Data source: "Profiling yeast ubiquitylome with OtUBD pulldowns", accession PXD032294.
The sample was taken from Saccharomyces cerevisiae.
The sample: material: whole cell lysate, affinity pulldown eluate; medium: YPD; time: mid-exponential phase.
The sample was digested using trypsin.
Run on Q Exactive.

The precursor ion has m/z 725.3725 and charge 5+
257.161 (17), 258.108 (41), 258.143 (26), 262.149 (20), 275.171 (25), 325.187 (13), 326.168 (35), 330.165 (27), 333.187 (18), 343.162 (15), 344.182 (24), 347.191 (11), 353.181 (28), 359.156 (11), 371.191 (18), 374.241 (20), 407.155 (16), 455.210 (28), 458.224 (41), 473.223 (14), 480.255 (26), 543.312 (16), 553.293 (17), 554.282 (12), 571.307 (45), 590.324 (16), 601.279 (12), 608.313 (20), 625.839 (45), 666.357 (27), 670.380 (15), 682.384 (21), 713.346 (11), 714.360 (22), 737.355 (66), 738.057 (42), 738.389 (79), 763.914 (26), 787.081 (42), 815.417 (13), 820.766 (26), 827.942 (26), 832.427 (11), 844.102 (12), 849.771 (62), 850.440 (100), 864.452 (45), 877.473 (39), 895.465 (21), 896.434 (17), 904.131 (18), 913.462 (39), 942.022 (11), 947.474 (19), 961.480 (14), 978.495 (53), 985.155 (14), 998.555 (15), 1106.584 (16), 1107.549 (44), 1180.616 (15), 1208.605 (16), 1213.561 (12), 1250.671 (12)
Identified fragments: 275.171 [y2], 374.241 [y3], 895.465 [y7], 590.324 [y10^2], 1250.671 [y11], 625.839 [y11^2], 682.384 [y12^2], 763.914 [y13^2], 827.942 [y14^2], 877.473 [y15^2], 998.555 [y17^2], 1106.584 [y19^2], 738.057 [y19^3], 787.081 [y20^3], 820.766 [y21^3], 849.771 [y22^3], 904.131 [y23^3], 985.155 [y25^3], 330.165 [b3], 458.224 [b4], 571.307 [b5], 670.380 [b6], 913.462 [b8], 257.161 [y2-H2O], 258.143 [y2-NH3], 553.293 [b5-H2O], 554.282 [b5-NH3], 896.434 [b8-NH3], 543.312 [a5], 258.108 [EQ internal], 343.162 [VNE internal], 353.181 [LEQ-H2O internal], 371.191 [LEQ internal], 407.155 [NEY internal], 738.389 [y19^3+i]
Peptide call: SLEQIVNEYSTFSENKVQYIAGARPWTHVQK
How sure: 99%
PTMs: none
Monoisotopic mass: 3621.8216 Da
Error: +1.2 ppm
Bonds covered: 19 of 30
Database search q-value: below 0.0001
Protein match: NADP-specific glutamate dehydrogenase 1 (GDH1, P07262)
Residues: 276-306
Order taken from the database: S1-E3, N7-E8, S13-E14, N15-K16, G22-R24, P25-H28, Q30-K31